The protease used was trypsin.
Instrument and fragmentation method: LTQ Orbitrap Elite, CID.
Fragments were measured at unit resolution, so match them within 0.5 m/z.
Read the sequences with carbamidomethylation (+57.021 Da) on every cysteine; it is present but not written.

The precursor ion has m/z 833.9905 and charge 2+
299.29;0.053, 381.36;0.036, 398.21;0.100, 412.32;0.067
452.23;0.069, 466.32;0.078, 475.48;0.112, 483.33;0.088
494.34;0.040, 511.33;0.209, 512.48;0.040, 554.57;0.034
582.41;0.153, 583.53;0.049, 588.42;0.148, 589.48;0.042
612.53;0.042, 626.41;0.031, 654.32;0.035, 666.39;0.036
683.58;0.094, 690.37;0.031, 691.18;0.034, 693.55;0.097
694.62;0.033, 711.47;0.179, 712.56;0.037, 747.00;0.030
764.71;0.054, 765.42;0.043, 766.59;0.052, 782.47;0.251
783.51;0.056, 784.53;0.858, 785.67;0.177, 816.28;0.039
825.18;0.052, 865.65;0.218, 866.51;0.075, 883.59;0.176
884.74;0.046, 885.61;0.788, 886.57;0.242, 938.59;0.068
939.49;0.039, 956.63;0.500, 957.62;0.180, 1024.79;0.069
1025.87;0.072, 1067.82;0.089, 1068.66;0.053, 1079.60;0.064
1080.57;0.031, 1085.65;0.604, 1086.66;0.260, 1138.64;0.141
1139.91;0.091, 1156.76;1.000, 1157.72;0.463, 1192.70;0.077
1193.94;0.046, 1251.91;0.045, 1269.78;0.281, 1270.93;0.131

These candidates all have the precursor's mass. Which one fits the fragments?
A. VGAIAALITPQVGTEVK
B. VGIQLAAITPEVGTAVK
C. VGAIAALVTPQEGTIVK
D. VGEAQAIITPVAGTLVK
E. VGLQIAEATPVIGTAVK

E fits best. Matched b and y ions: 3 for A, 10 for B, 3 for C, 7 for D and 16 for E.

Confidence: 0.99
Peak identities: y5 = 475.48, y6 +I = 588.42, y8 +PV = 784.53, y9 +T = 885.61, y10 +A = 956.63, y11 +E = 1085.65, y12 +A = 1156.76, y13 +I = 1269.78, b4 = 398.21, b5 +I = 511.33, b6 +A = 582.41, b7 +E = 711.47, b8 +A = 782.47, b9 +T = 883.59, b11 +PV = 1079.60, b12 +I = 1192.70, y3-H2O = 299.29, y8-H2O = 766.59, y10-H2O = 938.59, y12-H2O = 1138.64, b4-NH3 = 381.36, b5-NH3 = 494.34, b7-H2O = 693.55, b8-NH3 = 765.42, b9-H2O = 865.65, a5 = 483.33, a7 = 683.58, p-H2O++ = 825.18, b5 isotope = 512.48, b6 isotope = 583.53, y6 isotope = 589.48, b7-H2O isotope = 694.62, b7 isotope = 712.56, b8 isotope = 783.51, y8 isotope = 785.67, b9 isotope = 884.74, y9 isotope = 886.57, y10-H2O isotope = 939.49, y10 isotope = 957.62, b11 isotope = 1080.57, y11 isotope = 1086.66, y12 isotope = 1157.72, y13 isotope = 1270.93